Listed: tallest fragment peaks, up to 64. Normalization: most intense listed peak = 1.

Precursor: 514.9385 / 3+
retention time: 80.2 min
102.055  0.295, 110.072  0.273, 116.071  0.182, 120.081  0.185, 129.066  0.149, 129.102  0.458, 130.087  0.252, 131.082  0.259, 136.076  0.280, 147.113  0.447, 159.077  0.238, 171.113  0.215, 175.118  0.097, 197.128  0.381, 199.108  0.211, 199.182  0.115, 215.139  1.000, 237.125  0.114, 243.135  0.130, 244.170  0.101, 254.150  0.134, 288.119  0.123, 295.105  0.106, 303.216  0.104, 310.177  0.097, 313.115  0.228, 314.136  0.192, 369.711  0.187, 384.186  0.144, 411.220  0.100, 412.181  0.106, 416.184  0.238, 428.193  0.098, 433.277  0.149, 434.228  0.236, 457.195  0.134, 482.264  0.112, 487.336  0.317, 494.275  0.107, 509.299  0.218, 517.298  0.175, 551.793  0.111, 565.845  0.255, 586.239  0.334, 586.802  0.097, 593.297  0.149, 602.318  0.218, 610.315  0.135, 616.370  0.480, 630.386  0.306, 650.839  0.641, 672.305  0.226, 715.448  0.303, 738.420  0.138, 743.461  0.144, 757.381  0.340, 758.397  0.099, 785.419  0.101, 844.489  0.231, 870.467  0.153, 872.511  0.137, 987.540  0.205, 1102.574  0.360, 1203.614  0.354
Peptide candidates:
#1 EIPTDE[Methyl]EVEAIRK [probable]
Calculated mass: 1541.7937 Da; Explained intensity: 49%; Backbone bonds with an ion: 10 of 12; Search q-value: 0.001; Measured neutral mass: 1541.794 Da
What each peak is:
102.055: a1
129.102: y1-H2O
130.087: y1-NH3
147.113: y1
215.139: a2
243.135: b2
244.170: y4 2+
303.216: y2
314.136: PTD internal
434.228: y11 3+
457.195: PTDE[Methyl] internal
487.336: y4
494.275: y8 2+
551.793: y9 2+
586.239: PTDE[Methyl]E internal
602.318: y10 2+
616.370: y5
650.839: y11 2+
715.448: y6
844.489: y7
987.540: y8
1102.574: y9
1203.614: y10

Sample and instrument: Species: Saccharomyces cerevisiae. Sample conditions: material: mitochondria. Proteolysis was carried out with trypsin. Mass spectrometer: Orbitrap Exploris 480.